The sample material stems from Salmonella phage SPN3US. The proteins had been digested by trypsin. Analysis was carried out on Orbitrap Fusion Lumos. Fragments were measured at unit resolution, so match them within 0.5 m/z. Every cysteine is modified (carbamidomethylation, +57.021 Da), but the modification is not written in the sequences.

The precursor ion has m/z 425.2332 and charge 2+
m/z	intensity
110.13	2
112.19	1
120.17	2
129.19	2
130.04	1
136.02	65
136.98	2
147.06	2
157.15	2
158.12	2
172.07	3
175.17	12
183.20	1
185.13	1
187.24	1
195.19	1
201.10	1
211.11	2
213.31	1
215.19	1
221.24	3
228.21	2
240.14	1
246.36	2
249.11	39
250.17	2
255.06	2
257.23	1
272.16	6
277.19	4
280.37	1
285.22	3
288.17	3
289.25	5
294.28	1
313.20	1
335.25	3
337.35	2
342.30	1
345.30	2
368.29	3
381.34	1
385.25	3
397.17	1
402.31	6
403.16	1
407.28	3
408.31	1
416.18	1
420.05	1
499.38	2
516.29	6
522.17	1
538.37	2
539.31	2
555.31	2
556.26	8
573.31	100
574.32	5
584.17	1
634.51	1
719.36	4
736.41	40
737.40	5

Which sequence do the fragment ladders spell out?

Precursor m/z 425.2332 at 2+ works out to 848.452 Da neutral mass.

The y series goes from the C-terminus, and its starting value is water plus a proton (19.018):
y1 175.17: +156.15 = R
y2 289.25: +114.08 = N
y3 402.31: +113.06 = L/I
y4 516.29: +113.98 = N
y5 573.31: +57.02 = G
y6 736.41: +163.10 = Y
Mass difference, last y ion to MH+: 113.05 = L/I

It matches LYGNLNR, which is 848.450 Da by calculation. These steps cannot tell L from I.

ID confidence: 99%
Annotated peaks: y1 +R 175.17, y2 +N 289.25, y3 +L 402.31, y4 +N 516.29, y5 +G 573.31, y6 +Y 736.41, b2 +LY 277.19, y1-H2O 157.15, y1-NH3 158.12, y2-NH3 272.16, y3-NH3 385.25, y5-NH3 556.26, y6-NH3 719.36, a2 249.11, Y immonium 136.02, y3 isotope 403.16, y5 isotope 574.32, y6 isotope 737.40